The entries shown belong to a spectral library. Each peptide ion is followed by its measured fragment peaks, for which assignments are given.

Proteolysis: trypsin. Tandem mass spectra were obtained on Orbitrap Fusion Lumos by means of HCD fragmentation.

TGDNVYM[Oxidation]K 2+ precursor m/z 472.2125
113.071 9
115.050 3
129.102 21 y1-H2O
130.086 12 y1-NH3
131.081 46 a2
136.076 10 Y immonium
141.065 3 b2-H2O
147.113 24 y1
148.897 4
159.076 54 b2
171.077 3
173.055 6 internal GD
175.119 4
181.592 3
185.055 3
186.123 7 internal NV-CO
202.118 7
212.066 3
212.139 5
213.124 3
214.119 6 internal NV
230.079 24 internal DN
230.150 18 y2-CH4SO
235.144 2
247.107 6
256.092 10 b3-H2O
274.103 25 b3
276.137 9 y2-H2O
287.098 8 internal GDN
294.080 3
294.148 50 y2
311.106 14 internal YM[Oxidation]
323.134 4
329.145 15 internal DNV
331.219 9
341.144 4
343.124 12
352.666 3
353.202 19
357.199 7
358.173 10
360.152 6 a4
370.135 5 b4-H2O
370.346 3
371.120 14 b4-NH3
374.225 37
386.168 11 internal GDNV
388.146 15 b4
393.213 46 y3-CH4SO
408.246 2
410.172 3 internal VYM[Oxidation]
424.182 8
431.208 6
431.699 3
439.199 4 y3-H2O
440.216 11 parent-CH4SO++
442.193 16
447.187 3
452.177 5
454.229 3
454.691 3
457.173 4
457.211 100 y3
457.248 3
459.219 9 a5
463.207 4 parent-H2O++
467.194 5
469.205 3 b5-H2O
470.187 10 b5-NH3
486.196 3
487.216 8 b5
492.206 4 internal DNVY
492.281 14 y4-CH4SO
504.208 5
549.229 3
556.279 22 y4
566.264 4
580.747 3
589.300 6
606.324 26 y5-CH4SO
615.237 4
632.267 5 b6-H2O
633.249 4 b6-NH3
634.089 3
642.298 3
653.298 4 y5-NH3
670.322 32 y5
696.263 3
704.320 5
711.484 3
721.351 46 y6-CH4SO
760.363 6
761.347 7
767.344 4 y6-H2O
768.320 3 y6-NH3
778.372 63 y7-CH4SO
785.349 41 y6
824.360 4 y7-H2O
825.341 9 y7-NH3
842.370 59 y7
How sure: 99%